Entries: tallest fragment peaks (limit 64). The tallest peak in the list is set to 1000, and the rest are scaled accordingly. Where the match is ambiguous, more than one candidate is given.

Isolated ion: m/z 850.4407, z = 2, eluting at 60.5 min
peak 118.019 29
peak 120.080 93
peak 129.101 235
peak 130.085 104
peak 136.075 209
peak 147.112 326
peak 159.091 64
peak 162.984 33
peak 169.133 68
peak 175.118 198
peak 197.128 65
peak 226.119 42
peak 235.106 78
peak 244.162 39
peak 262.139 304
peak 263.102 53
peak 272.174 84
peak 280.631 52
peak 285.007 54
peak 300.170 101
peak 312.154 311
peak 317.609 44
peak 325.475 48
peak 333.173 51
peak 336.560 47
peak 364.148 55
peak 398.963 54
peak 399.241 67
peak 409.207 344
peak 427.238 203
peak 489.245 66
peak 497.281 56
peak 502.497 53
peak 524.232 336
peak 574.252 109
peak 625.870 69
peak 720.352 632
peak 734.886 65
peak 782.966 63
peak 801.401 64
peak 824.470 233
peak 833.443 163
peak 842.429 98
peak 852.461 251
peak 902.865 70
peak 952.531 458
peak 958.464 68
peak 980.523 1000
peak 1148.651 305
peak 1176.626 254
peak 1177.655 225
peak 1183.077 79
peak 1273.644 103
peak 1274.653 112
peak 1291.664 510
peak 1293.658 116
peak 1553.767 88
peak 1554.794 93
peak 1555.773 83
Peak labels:
ion	m/z
b(10)	980.523
y(6)	720.352
b(13)	1291.664
a(10)	952.531
y(3)	409.207
y(4)	524.232
y(1)	147.112
internal PVD	312.154
y(2)	262.139
b(9)	852.461
y(1)-H2O	129.101
a(9)	824.470
b(4)	427.238
b(13)-NH3	1274.653
y(1)-NH3	130.085
y(12)	1273.644
immonium F	120.080
b(15)	1553.767
internal DF-CO	235.106
internal PV-CO	169.133
a(4)	399.241
y(14)-H2O 2+	734.886
internal PV	197.128
internal DF	263.102
internal QP	226.119
Leading candidate: VNGRPGASLQPVDFDK
Certainty: 0.90
Lower-ranked matches: none close
Modifications: none
Chemical formula: C74H118N22O24
Calculated monoisotopic mass: 1698.8689 Da
Explained intensity: 66%
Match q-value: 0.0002
Neutral mass: 1698.867 Da
Order not fixed by the main ion series: V1-R4, P5-L9, P11-V12

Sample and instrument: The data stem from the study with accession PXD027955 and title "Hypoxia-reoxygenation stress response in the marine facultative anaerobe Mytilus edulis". Origin (species): Mytilus edulis. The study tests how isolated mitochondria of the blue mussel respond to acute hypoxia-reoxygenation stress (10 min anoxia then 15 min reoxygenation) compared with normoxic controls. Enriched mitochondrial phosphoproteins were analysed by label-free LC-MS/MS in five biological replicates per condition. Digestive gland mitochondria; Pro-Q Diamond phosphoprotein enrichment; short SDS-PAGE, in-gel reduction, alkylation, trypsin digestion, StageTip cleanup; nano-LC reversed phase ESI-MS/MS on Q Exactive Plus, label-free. Sample details: material: digestive gland mitochondria; extract: phosphoprotein enrichment; treatment: hypoxia-reoxygenation (10 min anoxia, 15 min reoxygenation). The protease used was trypsin.